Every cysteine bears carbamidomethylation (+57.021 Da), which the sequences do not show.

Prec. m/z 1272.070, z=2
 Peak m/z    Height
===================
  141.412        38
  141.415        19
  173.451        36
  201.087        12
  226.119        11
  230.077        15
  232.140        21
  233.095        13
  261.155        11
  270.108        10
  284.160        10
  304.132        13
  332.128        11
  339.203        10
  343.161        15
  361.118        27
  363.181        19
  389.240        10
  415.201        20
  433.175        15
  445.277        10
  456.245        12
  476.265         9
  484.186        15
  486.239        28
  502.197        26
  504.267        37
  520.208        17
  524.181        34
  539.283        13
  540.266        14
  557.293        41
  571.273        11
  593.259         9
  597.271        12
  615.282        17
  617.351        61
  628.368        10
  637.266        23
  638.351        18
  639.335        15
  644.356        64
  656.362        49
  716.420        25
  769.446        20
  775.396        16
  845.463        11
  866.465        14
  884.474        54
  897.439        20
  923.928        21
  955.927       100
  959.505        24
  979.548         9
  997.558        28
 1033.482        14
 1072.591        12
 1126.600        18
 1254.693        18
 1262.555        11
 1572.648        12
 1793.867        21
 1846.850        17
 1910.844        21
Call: TMAESIPGALYM[+15.9949]NDEEMPALMGR - 99%
Modifications: oxidation on M12 | Chemical formula: C106H171N27O37S4 | Matched intensity: 34% | Backbone bonds with an ion: 13 of 22 | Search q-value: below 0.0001
Peak labels:
232.140  y2
363.181  y3
476.265  y4
644.356  y6
775.396  y7
1033.482  y9
1262.555  y11
1572.648  y13
1910.844  y17
955.927  y17^2
233.095  b2
304.132  b3
433.175  b4
520.208  b5
1846.850  y17-CH4SO
923.928  y17-CH4SO^2
502.197  b5-H2O
615.282  b6-H2O
226.119  internal PGA
332.128  internal MAE
339.203  internal IPGA

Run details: Species listed for the study: Sulfurospirillum multivorans and Sulfurospirillum cavolei NBRC 109482. Cells lysed by bead mill; crude extract run briefly into SDS gel, band excised, reduced, alkylated, trypsin digested, ZipTip desalted; nano-LC C18 90 min gradient, Orbitrap Fusion DDA with HCD. Experimental condition: material: cells; extract: crude extract, short SDS gel cleanup. Proteolytic enzyme: trypsin. Acquisition details: instrument Orbitrap Fusion, fragmentation HCD.